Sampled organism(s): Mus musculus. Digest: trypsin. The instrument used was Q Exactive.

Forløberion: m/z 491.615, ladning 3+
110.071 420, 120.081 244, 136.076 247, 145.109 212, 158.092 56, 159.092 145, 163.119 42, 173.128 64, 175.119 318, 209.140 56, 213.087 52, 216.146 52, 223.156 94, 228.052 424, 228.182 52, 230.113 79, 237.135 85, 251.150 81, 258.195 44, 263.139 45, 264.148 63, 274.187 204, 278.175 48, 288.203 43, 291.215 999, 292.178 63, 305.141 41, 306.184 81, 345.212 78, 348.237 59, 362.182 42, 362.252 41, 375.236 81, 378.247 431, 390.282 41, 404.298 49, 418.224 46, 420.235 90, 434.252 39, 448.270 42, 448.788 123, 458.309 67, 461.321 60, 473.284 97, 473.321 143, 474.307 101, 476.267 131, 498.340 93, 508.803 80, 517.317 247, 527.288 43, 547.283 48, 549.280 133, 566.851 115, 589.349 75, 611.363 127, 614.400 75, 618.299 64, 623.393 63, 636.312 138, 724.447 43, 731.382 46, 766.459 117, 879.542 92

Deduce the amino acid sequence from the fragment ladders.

The neutral mass calculated from the precursor m/z 491.615 and charge 3+ is 1471.823 Da.

We read the y series from the C-terminus, starting from water plus a proton (19.018):
y1 175.119: +156.101 = R
y2 274.187: +99.068 = V
y3 375.236: +101.049 = T
y4 474.307: +99.071 = V
y5 611.363: +137.056 = H
y6 724.447: +113.084 = L/I
Difference between MH+ and the last y ion: 748.38 = a stretch that the mass alone does not identify

The b ladder begins at 1.007 (a proton) and is read from the N-terminus:
b1 216.146: +215.139 = A with the terminal +144.10
b3 434.252: +218.106 = a gap, perhaps A + F
b4 549.280: +115.028 = D
b5 636.312: +87.032 = S

From b 636.312, y 724.447 and the neutral mass: 113.08 = L/I

Together the steps give (+144.10)-A[218.106]DSLLHVTVR, with each open stretch written as its mass. Any L could be I.

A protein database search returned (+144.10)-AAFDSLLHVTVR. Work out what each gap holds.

218.106 = AF (calculated 218.106)
Whole peptide: calculated 1471.827 Da, measured 1471.823.

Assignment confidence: high, 99%
Fragment ions: 110.07 is imm H | 175.12 is y1 | 120.08 is imm F | 145.11 is intact tag | 274.19 is y2 | 636.31 is b5 | 549.28 is b4 | 611.36 is y5 | 474.31 is y4 | 375.24 is y3 | 306.18 is y5^2+ | 618.30 is b5-H2O | 158.09 is y1-NH3 | 216.15 is b1 | 731.38 is b6-H2O | 724.45 is y6 | 434.25 is b3